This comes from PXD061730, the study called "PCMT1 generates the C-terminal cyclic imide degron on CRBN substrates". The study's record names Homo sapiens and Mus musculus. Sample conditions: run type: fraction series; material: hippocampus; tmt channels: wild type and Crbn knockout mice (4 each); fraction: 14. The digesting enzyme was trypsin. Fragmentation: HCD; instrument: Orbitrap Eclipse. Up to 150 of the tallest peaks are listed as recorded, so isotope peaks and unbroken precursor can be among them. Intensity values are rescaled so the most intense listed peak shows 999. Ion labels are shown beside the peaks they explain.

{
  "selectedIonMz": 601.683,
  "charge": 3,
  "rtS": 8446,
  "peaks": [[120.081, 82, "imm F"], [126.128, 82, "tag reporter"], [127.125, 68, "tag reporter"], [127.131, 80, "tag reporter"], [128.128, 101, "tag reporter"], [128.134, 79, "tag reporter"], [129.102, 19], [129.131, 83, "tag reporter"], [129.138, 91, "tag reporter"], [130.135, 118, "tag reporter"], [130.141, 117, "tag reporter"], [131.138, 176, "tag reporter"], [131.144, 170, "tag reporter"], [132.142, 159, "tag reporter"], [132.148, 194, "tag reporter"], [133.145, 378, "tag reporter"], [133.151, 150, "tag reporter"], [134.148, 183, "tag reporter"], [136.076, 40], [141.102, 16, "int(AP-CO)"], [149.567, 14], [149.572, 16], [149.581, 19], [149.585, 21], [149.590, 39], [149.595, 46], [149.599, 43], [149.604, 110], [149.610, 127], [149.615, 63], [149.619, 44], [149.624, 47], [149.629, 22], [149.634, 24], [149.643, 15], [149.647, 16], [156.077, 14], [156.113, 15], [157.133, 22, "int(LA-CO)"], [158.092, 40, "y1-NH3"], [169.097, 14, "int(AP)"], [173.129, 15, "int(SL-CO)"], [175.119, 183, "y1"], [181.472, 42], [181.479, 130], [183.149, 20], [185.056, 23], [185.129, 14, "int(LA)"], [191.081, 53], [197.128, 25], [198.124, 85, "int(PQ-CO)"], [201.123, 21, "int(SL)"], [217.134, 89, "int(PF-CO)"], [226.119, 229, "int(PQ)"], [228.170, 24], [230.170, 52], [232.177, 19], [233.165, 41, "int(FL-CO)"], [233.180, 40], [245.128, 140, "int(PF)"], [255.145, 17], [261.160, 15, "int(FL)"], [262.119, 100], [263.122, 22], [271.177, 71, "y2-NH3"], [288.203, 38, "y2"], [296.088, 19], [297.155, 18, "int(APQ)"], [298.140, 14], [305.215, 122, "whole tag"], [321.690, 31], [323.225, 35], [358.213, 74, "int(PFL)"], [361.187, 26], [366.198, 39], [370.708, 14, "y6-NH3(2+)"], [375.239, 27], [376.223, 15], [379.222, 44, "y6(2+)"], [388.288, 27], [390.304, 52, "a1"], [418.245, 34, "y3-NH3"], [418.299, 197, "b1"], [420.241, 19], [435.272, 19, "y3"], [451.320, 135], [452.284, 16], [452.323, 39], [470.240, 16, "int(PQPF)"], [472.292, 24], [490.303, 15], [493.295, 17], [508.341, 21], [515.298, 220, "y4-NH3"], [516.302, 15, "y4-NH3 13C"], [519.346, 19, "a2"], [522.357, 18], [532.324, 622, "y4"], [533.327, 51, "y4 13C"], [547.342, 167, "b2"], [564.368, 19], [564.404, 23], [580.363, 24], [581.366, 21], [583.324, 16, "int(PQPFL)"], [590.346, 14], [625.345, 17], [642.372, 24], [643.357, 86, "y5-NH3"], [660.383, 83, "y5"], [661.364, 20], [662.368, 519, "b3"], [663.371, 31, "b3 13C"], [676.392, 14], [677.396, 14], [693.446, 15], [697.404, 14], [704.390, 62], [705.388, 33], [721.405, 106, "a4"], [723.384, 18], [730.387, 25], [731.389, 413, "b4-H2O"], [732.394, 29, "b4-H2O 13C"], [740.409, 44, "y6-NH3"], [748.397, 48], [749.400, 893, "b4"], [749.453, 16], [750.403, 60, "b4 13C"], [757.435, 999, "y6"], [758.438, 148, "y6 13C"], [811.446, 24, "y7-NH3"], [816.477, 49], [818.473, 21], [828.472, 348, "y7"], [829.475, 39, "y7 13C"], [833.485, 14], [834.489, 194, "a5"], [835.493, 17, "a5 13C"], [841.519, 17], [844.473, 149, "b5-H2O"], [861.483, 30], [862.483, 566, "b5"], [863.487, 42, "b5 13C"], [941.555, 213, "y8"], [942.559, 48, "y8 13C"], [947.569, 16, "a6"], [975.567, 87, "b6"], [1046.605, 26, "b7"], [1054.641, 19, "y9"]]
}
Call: [TMTpro]-LEDSLLAPQPFLR
Probability: 0.99
PTMs: a TMTpro tag on the N-terminus
Backbone bonds with an ion: 12 of 12
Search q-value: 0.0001
Observed mass: 1802.027 Da
Order not fixed by the main ion series: none